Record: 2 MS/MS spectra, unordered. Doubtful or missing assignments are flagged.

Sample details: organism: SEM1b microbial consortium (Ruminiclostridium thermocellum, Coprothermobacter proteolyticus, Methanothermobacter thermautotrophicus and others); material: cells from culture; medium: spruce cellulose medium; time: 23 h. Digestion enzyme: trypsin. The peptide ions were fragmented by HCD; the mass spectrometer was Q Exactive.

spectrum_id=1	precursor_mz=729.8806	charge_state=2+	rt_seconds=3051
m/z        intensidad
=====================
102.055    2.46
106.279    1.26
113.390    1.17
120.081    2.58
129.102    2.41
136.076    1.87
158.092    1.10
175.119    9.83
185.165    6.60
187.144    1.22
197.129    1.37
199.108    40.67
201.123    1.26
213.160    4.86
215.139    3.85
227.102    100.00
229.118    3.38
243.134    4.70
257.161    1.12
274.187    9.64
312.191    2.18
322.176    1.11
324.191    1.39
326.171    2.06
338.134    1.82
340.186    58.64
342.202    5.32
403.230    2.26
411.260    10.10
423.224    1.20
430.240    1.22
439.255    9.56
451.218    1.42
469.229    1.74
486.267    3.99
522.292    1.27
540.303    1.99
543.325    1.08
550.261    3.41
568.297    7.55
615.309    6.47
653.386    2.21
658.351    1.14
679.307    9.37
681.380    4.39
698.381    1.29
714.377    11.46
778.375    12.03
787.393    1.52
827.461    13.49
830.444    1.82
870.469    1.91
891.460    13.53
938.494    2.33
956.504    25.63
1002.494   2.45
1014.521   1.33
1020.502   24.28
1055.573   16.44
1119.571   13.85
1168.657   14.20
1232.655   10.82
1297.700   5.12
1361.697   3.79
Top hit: PELVELVEM[Oxidation]EVR (prob. 99%)
Interpreted peaks:
102.055 E immonium
158.092 y1-NH3
175.119 y1
185.165 LV-CO internal
199.108 a2
201.123 VE-CO internal
213.160 LV internal
215.139 EL-CO internal
227.102 b2
229.118 VE internal
243.134 EL internal
257.161 y2-NH3
274.187 y2
312.191 a3
322.176 b3-H2O
324.191 ELV-H2O internal
340.186 b3
342.202 ELV internal
403.230 y3
411.260 a4
439.255 b4
486.267 y4-CH4SO
540.303 a5
550.261 y4
568.297 b5
615.309 y5-CH4SO
653.386 a6
679.307 y5
681.380 b6
714.377 y6-CH4SO
778.375 y6
827.461 y7-CH4SO
891.460 y7
956.504 y8-CH4SO
1002.494 y8-H2O
1020.502 y8
1055.573 y9-CH4SO
1119.571 y9
1168.657 y10-CH4SO
1232.655 y10
1297.700 y11-CH4SO
1361.697 y11

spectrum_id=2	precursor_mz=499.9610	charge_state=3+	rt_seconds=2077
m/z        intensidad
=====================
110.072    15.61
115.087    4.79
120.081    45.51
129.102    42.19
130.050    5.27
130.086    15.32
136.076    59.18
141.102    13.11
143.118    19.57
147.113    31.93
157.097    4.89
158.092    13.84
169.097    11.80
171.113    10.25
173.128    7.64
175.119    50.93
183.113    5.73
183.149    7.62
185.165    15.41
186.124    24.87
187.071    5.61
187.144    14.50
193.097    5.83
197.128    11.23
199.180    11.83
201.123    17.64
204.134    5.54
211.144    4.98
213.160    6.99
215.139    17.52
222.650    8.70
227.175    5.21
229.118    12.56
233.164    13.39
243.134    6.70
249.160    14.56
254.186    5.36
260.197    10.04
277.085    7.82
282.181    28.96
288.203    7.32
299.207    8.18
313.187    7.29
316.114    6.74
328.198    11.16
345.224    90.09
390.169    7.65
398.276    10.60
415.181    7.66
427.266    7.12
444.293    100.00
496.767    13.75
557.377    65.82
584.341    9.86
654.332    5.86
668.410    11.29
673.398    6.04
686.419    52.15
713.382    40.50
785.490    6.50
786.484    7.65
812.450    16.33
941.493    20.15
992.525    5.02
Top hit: [Carbamidomethyl]-LKVGEEVEIVGLR (prob. 65%); LK[Carbamidomethyl]VGEEVEIVGLR (prob. 20%); another sequence or form (prob. 15%)
Interpreted peaks, assuming the first:
129.102 VG-CO internal
141.102 b2-H2O^2
143.118 a1
157.097 VG internal
158.092 y1-NH3
171.113 b1
175.119 y1
185.165 IV-CO internal
187.071 GE internal
201.123 EV-CO internal
213.160 IV internal
215.139 EI-CO internal
222.650 y4^2
229.118 EV internal
243.134 EI internal
282.181 b2-NH3
288.203 y2
299.207 b2
316.114 GEE internal
328.198 y3-NH3
345.224 y3
398.276 b3
415.181 VGEE internal
427.266 y4-NH3
444.293 y4
557.377 y5
584.341 b5
668.410 y6-H2O
686.419 y6
713.382 b6
785.490 y7
812.450 b7
941.493 b8